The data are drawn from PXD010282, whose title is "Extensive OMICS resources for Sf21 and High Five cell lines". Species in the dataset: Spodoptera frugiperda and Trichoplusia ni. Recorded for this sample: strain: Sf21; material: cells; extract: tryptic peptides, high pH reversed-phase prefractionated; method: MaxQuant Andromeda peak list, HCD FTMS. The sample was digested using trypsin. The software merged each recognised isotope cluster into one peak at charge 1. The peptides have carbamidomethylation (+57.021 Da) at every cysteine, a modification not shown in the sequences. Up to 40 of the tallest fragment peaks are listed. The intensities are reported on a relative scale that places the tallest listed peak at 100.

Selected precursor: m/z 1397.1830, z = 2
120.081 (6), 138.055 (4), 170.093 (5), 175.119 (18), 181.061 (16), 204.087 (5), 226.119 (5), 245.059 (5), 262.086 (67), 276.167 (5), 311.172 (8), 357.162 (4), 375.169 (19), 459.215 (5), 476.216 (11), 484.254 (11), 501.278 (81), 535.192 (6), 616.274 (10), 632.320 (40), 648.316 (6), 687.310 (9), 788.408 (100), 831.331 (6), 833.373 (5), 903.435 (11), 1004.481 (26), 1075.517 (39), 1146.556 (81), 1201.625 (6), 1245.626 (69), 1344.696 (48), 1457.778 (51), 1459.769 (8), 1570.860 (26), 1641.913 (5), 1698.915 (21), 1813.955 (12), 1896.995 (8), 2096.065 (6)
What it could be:
* NM[Oxidation]ITGTAQM[Oxidation]DGAILVVAATDGVMPQTR	99%
Modifications: oxidation on M2 and oxidation on M9
Molecular formula: C115H197N33O41S3
Theoretical neutral mass: 2792.3507 Da
Precursor error: +0.3 ppm
Share of listed intensity explained: 91%
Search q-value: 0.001
Observed mass: 2792.351 Da
Residues the ladder does not order: N1-M2, G5-Q8, G21-V22, P24-Q25
Fragment ions:
120.081 6 unassigned
138.055 4 unassigned
170.093 5 unassigned
175.119 18 y1
181.061 16 unassigned
204.087 5 unassigned
226.119 5 PQ internal
245.059 5 b2-NH3
262.086 67 b2
276.167 5 y2
311.172 8 b3-CH4SO
357.162 4 b3-H2O
375.169 19 b3
459.215 5 unassigned
476.216 11 b4
484.254 11 y4-NH3
501.278 81 y4
535.192 6 unassigned
616.274 10 b6-H2O
632.320 40 y5
648.316 6 unassigned
687.310 9 b7-H2O
788.408 100 y7
831.331 6 unassigned
833.373 5 b8
903.435 11 y8
1004.481 26 y9
1075.517 39 y10
1146.556 81 y11
1201.625 6 unassigned
1245.626 69 y12
1344.696 48 y13
1457.778 51 y14
1459.769 8 unassigned
1570.860 26 y15
1641.913 5 y16
1698.915 21 y17
1813.955 12 y18
1896.995 8 y19-CH4SO
2096.065 6 unassigned